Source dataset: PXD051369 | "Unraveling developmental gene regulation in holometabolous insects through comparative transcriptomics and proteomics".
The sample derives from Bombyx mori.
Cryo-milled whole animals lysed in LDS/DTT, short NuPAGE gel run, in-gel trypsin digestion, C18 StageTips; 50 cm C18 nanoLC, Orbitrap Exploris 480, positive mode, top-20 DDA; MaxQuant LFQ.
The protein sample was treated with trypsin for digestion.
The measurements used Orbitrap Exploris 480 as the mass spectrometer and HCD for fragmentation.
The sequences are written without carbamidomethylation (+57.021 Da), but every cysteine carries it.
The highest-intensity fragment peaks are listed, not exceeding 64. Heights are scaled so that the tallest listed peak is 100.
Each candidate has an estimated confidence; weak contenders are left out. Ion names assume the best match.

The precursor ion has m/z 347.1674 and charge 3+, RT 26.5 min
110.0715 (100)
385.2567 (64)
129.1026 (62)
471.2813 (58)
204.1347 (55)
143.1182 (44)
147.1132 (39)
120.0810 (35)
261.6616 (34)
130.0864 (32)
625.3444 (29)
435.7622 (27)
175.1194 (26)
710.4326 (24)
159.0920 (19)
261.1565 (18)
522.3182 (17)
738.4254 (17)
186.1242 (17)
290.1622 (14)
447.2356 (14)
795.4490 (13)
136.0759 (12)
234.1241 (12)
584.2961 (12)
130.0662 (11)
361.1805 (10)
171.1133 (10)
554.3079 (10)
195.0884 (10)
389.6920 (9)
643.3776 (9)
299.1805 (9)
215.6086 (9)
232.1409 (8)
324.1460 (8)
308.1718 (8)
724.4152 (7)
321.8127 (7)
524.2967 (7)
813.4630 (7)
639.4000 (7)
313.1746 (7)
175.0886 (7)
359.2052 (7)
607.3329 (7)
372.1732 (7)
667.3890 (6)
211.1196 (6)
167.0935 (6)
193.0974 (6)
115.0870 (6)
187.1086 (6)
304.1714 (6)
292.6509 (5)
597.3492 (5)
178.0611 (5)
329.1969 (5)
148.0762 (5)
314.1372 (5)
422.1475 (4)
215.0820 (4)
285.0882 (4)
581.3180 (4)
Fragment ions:
- y1 +K, 147.11
- y2 +G, 204.13
- y3 +G, 261.16
- y4 +W, 447.24
- y5 +H, 584.30
- y5^2+, 292.65
- y6^2+ +H, 361.18
- y7^2+ +G, 389.69
- y1-H2O, 129.10
- y1-NH3, 130.09
- y2-H2O, 186.12
- y2-NH3, 187.11
- y4-NH3^2+, 215.61
- a2, 234.12
- imm H, 110.07
- imm F, 120.08
- imm W, 159.09
Ranked matches: {"NFGHHWGGK": "99%"}
Modified residues: none
Formula: C48H62N16O11
Mass error: +1.9 ppm
Protein: Molting fluid carboxypeptidase A (MF-CPA, Q60F93)
Residues: 317-325
Species: Bombyx mori
Residues the ladder does not order: N1-F2